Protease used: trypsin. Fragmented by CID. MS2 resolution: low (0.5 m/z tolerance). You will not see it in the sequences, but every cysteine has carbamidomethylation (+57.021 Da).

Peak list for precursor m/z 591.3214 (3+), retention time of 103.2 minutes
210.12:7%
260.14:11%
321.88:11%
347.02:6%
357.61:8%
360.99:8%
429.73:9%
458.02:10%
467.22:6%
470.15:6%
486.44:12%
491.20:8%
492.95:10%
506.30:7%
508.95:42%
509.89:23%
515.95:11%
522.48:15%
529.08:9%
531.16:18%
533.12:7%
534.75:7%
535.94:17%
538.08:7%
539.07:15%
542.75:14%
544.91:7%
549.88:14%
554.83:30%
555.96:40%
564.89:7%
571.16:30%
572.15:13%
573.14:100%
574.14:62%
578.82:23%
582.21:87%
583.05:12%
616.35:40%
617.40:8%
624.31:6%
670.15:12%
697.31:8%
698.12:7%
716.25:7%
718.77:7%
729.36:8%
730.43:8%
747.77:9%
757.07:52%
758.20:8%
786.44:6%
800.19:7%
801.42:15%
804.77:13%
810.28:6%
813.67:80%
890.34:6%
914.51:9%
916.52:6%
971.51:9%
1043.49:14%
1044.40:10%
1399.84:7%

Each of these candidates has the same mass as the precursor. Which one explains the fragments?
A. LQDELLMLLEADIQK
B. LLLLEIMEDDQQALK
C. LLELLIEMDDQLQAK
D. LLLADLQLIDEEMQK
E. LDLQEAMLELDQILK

Answer: E

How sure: 99%
Annotated peaks:
b5-NH3 582.21
b14^2 813.67
b13^2 757.07
y5 616.35
b7 801.42
b9^2 522.48
b9 1043.49
y9-H2O^2 542.75
b6 670.15
y8^2 486.44
b5-NH3 isotope 583.05
y2 260.14
b9 isotope 1044.40
b8^2 458.02
y7^2 429.73
y8 971.51
b8 914.51
y6 729.36
y5 isotope 617.40
b12 1399.84
y12^2 716.25
b4 470.15